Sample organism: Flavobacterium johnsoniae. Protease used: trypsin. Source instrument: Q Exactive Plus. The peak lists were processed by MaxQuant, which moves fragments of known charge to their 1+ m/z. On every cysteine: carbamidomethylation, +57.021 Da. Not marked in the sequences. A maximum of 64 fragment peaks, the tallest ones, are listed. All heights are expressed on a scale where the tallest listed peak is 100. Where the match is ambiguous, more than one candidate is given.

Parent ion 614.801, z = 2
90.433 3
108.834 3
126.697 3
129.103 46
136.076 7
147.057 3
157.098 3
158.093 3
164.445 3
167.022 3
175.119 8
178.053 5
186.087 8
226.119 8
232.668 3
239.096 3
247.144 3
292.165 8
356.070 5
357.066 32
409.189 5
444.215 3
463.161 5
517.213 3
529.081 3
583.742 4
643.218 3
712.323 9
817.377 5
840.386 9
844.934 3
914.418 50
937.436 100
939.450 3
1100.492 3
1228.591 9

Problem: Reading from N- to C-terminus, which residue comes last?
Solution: Arginine, i.e. R.

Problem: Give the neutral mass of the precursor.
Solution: (m/z − 1.00728) × 2 = 1227.587 Da.

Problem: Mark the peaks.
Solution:
ion	m/z
y1 +R	175.12
y6	712.32
y7 +Q	840.39
y8 +P	937.44
y9 +Y	1100.49
b2 +KY	292.17
y1-NH3	158.09
precursor	1228.59
imm. Y	136.08

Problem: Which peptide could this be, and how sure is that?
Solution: KYPQASESYR
Chance of being right: 99%
Close rivals: none found

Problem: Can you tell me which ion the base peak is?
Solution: What appears at m/z 937.436 is y8, namely the last 8 residues (PQASESYR), charge 1+.

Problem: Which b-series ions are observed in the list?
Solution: b2.